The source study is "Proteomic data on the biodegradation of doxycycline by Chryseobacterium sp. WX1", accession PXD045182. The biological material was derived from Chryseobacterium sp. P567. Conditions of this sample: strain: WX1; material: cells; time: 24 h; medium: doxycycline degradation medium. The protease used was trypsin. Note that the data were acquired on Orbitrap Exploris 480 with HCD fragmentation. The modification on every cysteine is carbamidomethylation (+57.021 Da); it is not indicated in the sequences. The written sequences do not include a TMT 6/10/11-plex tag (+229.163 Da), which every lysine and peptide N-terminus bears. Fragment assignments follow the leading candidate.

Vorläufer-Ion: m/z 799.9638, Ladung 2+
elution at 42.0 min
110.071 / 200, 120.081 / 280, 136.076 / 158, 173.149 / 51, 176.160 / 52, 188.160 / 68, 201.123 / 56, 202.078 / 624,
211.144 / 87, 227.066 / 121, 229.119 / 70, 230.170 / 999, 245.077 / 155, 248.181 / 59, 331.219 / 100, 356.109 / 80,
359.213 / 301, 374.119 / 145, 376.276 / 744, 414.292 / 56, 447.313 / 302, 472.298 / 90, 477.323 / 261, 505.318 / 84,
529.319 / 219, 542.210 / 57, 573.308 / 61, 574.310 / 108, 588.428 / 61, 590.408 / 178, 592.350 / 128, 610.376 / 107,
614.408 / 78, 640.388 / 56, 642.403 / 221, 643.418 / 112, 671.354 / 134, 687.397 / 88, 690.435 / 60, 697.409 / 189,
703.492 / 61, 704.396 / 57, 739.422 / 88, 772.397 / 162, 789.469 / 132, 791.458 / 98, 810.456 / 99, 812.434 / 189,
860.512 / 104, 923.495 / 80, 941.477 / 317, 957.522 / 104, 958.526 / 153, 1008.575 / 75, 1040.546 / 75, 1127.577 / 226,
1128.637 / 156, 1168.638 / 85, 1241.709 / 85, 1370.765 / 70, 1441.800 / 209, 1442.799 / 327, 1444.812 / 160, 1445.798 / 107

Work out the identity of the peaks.
376.276 -> y1 +K; 505.318 -> y2 +E; 592.350 -> y3 +S; 739.422 -> y4 +F; 810.456 -> y5 +A; 957.522 -> y6 +F; 359.213 -> b1 +E; 472.298 -> b2 +L; 529.319 -> b3 +G; 642.403 -> b4 +I; 789.469 -> b5 +F; 860.512 -> b6 +A; 331.219 -> a1; 614.408 -> a4; 791.458 -> prec-NH3++; 120.081 -> immonium F; 230.170 -> intact tag

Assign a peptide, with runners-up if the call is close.
ELGIFAFSEK (0.99)

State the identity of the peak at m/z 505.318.
Peak m/z 505.318 -> y2: the last 2 residues (EK), charge 1+.

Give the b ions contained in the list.
b1, b2, b3, b4, b5 and b6.